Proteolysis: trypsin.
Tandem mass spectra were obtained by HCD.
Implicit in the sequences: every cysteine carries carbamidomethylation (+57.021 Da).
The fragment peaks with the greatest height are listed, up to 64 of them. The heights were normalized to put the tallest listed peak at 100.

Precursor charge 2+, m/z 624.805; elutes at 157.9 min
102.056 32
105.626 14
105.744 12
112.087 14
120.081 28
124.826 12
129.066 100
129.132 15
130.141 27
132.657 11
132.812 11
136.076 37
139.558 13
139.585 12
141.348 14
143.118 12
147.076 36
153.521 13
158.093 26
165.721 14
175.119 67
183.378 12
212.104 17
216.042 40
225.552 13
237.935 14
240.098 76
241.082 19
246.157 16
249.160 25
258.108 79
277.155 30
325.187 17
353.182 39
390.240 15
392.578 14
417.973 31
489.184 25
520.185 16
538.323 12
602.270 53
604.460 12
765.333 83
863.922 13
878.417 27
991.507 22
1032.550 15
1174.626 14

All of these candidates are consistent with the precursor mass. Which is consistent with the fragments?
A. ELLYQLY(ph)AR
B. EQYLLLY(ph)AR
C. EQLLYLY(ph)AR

C, peptide EQLLYLY(ph)AR. Per candidate, the matched b and y ions number 4 for A, 6 for B and 8 for C.

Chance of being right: 0.99
Ion assignments: 102.056 [a_1], 112.087 [imm. R-NH3], 136.076 [imm. Y], 158.093 [y_1-NH3], 175.119 [y_1], 216.042 [imm. Y(ph)], 240.098 [b_2-H2O], 241.082 [b_2-NH3], 246.157 [y_2], 249.160 [int(LY-CO)], 258.108 [b_2], 277.155 [int(LY)], 353.182 [b_3-H2O], 390.240 [int(LLY)], 489.184 [y_3], 520.185 [int(YLY(ph))], 602.270 [y_4], 765.333 [y_5], 878.417 [y_6], 991.507 [y_7]